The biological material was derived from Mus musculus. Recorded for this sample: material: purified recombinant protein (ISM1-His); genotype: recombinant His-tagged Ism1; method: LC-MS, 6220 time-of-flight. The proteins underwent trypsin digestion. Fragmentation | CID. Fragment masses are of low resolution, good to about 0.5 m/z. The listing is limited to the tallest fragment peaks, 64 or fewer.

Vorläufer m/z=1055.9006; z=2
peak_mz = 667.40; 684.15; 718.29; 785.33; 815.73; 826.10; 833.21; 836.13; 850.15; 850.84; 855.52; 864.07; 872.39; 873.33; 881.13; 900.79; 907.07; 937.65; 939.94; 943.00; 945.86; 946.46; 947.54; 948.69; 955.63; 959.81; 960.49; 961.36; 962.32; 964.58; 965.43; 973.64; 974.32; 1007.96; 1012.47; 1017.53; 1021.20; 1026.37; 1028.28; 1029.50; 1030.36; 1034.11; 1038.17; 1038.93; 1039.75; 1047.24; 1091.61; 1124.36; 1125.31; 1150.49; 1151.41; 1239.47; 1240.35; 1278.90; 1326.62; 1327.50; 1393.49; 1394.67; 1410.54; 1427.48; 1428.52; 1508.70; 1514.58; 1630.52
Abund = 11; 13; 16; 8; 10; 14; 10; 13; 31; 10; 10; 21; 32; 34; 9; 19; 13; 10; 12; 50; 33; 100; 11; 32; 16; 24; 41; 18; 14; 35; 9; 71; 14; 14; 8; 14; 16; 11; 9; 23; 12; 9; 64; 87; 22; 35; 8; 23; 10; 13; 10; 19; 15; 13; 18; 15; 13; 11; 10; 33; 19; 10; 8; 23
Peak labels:
mz,ion
973.64,b18^2+
1047.24,precursor-H2O^2+
1427.48,b13
872.39,y8
948.69,y17^2+
1124.36,b10
1239.47,b11
1428.52,b13 isotope
1326.62,b12
718.29,b7
1240.35,b11 isotope
1327.50,b12 isotope
1393.49,y12
684.15,y6
1150.49,y10
1394.67,y12 isotope
1151.41,y10 isotope
1410.54,b13-NH3
1508.70,y13
1125.31,b10 isotope
833.21,b8
1514.58,b14
785.33,y7
Likeliest peptide: TNSGDQDDKYDSTSDDSNF
Match probability: 0.99
Elemental formula: C83H119N23O42; Calculated monoisotopic mass: 2109.7883 Da; Error: -0.8 ppm; Matched intensity: 33%; Bond coverage: 11 of 18; From protein: Isthmin-1 (Ism1, A2ATD1); Taxon: Mus musculus; Precursor neutral mass: 2109.787 Da; Termini: one end was not made by the enzyme